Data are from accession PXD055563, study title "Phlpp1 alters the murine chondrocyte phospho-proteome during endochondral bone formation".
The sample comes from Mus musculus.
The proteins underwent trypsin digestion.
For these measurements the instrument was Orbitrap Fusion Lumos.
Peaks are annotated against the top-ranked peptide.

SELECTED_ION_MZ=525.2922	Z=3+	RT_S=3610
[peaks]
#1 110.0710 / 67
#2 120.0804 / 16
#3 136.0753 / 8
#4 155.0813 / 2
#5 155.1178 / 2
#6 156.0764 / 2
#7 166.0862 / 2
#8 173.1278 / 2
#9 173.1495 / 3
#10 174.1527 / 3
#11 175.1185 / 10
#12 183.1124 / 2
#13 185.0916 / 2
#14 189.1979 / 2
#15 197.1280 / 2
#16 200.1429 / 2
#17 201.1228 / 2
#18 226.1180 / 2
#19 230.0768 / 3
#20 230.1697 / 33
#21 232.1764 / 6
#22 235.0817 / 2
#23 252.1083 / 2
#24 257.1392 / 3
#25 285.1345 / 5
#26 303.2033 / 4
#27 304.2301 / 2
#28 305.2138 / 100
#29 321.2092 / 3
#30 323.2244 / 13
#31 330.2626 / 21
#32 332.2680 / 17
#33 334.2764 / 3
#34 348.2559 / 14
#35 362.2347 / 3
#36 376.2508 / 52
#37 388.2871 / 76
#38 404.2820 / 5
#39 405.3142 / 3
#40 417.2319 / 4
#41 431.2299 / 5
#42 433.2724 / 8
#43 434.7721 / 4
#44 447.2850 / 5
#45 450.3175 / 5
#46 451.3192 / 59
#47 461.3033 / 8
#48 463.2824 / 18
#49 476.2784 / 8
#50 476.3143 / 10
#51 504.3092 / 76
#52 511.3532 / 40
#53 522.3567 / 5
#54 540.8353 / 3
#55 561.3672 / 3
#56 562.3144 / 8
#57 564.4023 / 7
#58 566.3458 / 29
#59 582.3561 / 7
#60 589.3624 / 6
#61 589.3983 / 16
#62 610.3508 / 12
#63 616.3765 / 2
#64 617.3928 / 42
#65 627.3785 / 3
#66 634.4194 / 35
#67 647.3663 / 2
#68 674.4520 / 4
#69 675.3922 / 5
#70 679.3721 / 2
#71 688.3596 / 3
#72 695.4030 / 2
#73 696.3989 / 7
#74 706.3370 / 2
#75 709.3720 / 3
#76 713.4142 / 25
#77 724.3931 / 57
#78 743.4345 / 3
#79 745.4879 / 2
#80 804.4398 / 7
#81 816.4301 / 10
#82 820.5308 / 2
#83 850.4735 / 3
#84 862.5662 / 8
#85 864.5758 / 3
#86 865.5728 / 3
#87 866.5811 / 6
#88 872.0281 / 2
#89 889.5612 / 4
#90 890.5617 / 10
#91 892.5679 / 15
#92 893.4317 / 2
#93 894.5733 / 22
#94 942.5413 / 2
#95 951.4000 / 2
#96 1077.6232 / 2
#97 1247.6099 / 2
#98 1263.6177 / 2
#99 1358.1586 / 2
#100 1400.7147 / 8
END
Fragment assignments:
  451.32 y1 +K(+304.21)
  566.35 y2 +D
  713.41 y3 +F
  850.47 y4 +H
  376.25 b1 +(+304.21)-A
  463.28 b2 +S
  610.35 b3 +F
  724.39 b4 +N
  431.23 b5 2+ +H
  695.40 y3-H2O
  348.26 a1
  582.36 a3
  696.40 a4
  110.07 immonium H
  120.08 immonium F
  305.21 whole tag
Plausible peptides:
  (+304.21)-ASFNHFDK(+304.21) | 0.99
Modifications: a TMTpro tag on the N-terminus and a TMTpro tag on K8
Chemical formula: C60[13C]14H110N14[15N]4O19
Calculated mass: 1572.8546 Da
Precursor error: +0.1 ppm
Bond coverage: 7 of 7
From protein: Alpha-actinin-4 (Actn4, P57780)
Observed mass: 1572.855 Da
Order not fixed by the main ion series: none